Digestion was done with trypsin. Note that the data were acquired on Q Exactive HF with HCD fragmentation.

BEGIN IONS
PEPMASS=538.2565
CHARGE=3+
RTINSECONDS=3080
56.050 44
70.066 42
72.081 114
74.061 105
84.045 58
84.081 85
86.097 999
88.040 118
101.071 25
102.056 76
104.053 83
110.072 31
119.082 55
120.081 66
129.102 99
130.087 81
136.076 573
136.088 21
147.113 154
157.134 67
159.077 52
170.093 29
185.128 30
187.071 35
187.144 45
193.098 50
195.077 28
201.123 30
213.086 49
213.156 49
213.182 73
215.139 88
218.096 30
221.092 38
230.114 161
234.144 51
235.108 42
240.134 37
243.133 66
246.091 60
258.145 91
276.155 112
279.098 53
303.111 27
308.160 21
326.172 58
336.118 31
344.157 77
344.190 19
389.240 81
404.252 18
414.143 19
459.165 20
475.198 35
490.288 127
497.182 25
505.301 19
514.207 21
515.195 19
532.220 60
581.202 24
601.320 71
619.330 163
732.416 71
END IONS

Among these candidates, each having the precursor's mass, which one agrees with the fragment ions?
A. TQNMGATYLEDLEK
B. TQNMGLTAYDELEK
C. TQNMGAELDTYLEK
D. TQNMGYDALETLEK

Choose D, TQNMGYDALETLEK. A count of matched b and y ions gives 8 for A, 8 for B, 8 for C and 11 for D.

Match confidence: near certain, 99%
Fragment assignments:
86.097,immonium L/I
136.076,immonium Y
619.330,y(5)+
230.114,b(2)+
147.113,y(1)+
490.288,y(4)+
88.040,immonium D
276.155,y(2)+
74.061,y(1)++
129.102,y(1)-H2O+
258.145,y(2)-H2O+
215.139,internal TL
84.081,immonium K-NH3
104.053,immonium M
389.240,y(3)+
130.087,y(1)-NH3+
344.157,b(3)+
102.056,immonium E
601.320,y(5)-H2O+
732.416,y(6)+
157.134,internal AL-CO
243.133,internal LE
246.091,internal NM
532.220,b(5)+
84.045,immonium E-H2O
279.098,internal YD
159.077,internal DA-CO
193.098,internal GY-CO
213.086,b(2)-NH3+
187.144,internal TL-CO
221.092,internal GY
475.198,b(4)+
187.071,internal DA
336.118,internal GYD
218.096,internal NM-CO
185.128,internal AL
303.111,internal NMG
101.071,immonium Q
514.207,b(5)-H2O+
515.195,b(5)-NH3+